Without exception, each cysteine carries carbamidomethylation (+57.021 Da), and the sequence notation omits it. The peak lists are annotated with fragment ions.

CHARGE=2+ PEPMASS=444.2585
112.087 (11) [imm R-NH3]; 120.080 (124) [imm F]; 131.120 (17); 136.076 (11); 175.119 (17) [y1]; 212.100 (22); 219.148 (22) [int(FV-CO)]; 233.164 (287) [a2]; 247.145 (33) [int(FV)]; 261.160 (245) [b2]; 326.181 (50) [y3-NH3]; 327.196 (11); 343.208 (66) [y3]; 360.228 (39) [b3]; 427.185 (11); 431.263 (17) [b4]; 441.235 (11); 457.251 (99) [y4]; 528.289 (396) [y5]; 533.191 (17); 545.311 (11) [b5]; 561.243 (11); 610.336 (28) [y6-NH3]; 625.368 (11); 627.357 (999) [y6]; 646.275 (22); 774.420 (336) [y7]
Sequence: IFVANPAR
How sure: near certain
Other contenders: -
PTMs: none
Elemental formula: C41H66N12O10
Theoretical neutral mass: 886.5025 Da
Intensity explained: 95%
Backbone bonds with an ion: 6 of 7
Species: Cicer arietinum

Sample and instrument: Derived from Cicer arietinum. Peptides were produced with trypsin as the protease. Instrument for these spectra: TripleTOF 6600.